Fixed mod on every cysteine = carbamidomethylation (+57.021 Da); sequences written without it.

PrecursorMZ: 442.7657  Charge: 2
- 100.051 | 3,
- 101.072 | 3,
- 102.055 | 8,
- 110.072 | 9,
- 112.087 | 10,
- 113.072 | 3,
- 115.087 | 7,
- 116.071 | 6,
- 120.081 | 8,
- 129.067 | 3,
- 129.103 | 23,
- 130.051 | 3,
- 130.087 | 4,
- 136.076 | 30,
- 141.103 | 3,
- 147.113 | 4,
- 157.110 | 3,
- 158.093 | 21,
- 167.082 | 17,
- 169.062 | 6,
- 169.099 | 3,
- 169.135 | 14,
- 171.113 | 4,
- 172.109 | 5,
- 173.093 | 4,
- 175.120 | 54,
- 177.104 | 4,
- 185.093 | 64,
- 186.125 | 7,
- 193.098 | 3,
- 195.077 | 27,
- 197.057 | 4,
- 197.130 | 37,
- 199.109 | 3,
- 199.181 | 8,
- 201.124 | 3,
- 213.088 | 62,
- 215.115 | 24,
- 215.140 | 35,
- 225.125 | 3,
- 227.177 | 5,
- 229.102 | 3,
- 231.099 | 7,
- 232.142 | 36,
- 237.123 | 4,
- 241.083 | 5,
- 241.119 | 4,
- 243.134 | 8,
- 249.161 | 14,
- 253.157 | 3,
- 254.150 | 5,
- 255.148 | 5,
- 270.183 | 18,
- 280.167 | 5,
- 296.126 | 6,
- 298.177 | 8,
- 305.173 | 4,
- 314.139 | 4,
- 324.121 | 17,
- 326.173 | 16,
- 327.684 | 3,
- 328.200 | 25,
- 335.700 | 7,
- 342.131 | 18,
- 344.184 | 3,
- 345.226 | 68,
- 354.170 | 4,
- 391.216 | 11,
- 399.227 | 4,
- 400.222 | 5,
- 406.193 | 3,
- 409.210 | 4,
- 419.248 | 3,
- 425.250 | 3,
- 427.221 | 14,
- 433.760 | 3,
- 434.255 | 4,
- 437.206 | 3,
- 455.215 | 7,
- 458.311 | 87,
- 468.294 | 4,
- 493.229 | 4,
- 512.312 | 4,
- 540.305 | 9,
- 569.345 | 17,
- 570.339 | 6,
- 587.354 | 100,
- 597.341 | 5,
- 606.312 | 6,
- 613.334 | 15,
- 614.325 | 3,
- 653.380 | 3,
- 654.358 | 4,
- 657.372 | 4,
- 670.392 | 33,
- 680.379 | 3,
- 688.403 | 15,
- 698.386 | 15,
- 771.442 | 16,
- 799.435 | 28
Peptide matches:
1. LPDTLGLR [fairly confident]
Modifications: none; Elemental formula: C39H69N11O12; Mass error: +4.7 ppm; Matched intensity: 28%; Bonds covered: 5 of 7; Neutral mass: 883.517 Da; Residues whose order the peaks leave open: P2-D3, G6-L7
Peaks accounted for: 112.09 is immonium R-NH3, 157.11 is y1-H2O, 158.09 is y1-NH3, 175.12 is y1, 296.13 is internal PDT-H2O, 298.18 is a3, 314.14 is internal PDT, 326.17 is b3, 328.20 is y3-NH3, 345.23 is y3, 399.23 is a4, 409.21 is b4-H2O, 427.22 is b4, 433.76 is p-H2O++, 434.26 is p-NH3++, 458.31 is y4, 512.31 is a5, 540.31 is b5, 771.44 is y7

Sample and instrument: Protease for the digest: trypsin. Spectra were acquired by HCD fragmentation; the instrument was LTQ Orbitrap Elite.